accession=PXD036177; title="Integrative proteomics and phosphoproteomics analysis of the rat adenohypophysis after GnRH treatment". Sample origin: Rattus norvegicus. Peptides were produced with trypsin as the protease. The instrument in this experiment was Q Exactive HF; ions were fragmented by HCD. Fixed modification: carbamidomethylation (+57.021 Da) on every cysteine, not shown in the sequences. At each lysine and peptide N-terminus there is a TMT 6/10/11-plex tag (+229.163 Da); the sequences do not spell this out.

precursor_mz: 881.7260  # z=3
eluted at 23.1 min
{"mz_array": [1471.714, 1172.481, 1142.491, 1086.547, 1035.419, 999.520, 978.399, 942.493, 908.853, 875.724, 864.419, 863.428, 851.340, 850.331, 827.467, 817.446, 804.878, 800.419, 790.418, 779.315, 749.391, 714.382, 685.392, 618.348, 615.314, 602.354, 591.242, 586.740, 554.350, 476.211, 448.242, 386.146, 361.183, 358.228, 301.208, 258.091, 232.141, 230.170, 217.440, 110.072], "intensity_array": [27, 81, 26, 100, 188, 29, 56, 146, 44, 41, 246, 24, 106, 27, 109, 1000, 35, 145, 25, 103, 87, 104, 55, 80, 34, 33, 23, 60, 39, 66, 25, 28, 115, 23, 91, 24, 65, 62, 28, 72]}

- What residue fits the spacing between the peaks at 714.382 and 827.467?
  The two peaks differ by 113.085; this matches leucine or isoleucine (L/I), residue mass 113.084.

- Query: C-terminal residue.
  Arginine, symbol R.

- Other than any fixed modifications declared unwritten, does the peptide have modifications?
  Yes, this peptide carries deamidation on N7.

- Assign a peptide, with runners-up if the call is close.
  AGPCVIN[+0.9840]GSPCQHGGACVDDEGR, 99%

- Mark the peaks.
  110.072 -> imm. H, 230.170 -> intact tag, 232.141 -> y2+, 258.091 -> internal PC, 301.208 -> b1+, 358.228 -> b2+, 361.183 -> y3+, 476.211 -> y4+, 586.740 -> y11++, 591.242 -> y5+, 615.314 -> b4+, 714.382 -> b5+, 779.315 -> y14++, 804.878 -> b13++, 827.467 -> b6+, 850.331 -> y7+, 851.340 -> y16++, 875.724 -> p-H2O+++, 908.853 -> y17++, 942.493 -> b7+, 978.399 -> y9+, 999.520 -> b8+, 1035.419 -> y10+, 1086.547 -> b9+, 1172.481 -> y11+

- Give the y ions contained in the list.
  y2, y3, y4, y5, y7, y9, y10, y11, y14, y16 and y17.